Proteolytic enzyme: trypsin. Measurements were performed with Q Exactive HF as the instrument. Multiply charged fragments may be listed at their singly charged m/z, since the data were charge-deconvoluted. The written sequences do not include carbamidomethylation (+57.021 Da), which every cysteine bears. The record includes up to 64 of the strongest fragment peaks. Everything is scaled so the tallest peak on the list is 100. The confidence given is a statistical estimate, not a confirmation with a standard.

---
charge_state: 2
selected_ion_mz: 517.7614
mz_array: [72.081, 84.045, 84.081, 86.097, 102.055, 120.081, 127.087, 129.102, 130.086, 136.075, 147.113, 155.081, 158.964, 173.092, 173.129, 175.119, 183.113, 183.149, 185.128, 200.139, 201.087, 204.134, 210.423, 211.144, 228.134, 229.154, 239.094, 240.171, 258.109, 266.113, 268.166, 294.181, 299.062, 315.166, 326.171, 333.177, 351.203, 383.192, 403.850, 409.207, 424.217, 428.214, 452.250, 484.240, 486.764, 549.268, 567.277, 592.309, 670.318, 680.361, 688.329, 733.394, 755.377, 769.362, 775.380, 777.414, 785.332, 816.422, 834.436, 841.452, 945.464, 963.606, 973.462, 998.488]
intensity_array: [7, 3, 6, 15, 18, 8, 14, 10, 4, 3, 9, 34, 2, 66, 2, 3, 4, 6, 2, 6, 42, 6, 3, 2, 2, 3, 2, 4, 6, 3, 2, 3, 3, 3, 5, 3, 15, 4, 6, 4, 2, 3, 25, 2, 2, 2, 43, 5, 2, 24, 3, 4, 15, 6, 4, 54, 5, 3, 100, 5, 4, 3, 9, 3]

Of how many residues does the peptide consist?
Peptide length = 10 residues.

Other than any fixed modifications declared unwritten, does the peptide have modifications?
The answer is no.

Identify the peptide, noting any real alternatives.
AEGPIDTGFK
Probability: 0.99

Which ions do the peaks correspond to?
- immonium E-H2O, 84.045
- immonium K-NH3, 84.081
- immonium L/I, 86.097
- immonium E, 102.055
- immonium F, 120.081
- GP-CO internal, 127.087
- y(1)-H2O, 129.102
- y(1)-NH3, 130.086
- y(1), 147.113
- GP internal, 155.081
- a(2), 173.092
- PI-CO internal, 183.149
- b(2), 201.087
- PI internal, 211.144
- b(3), 258.109
- GPI internal, 268.166
- y(2), 294.181
- PID internal, 326.171
- y(3), 351.203
- GPID internal, 383.192
- y(8)-NH3++, 409.207
- y(4), 452.250
- PIDTG internal, 484.240
- y(5)-H2O, 549.268
- y(5), 567.277
- y(6), 680.361
- y(7), 777.414
- y(8)-H2O, 816.422
- y(8), 834.436
- y(9)-H2O, 945.464

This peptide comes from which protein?
Putative ferredoxin (NVIE_000890, A0A060HFW9), residues 119 to 128.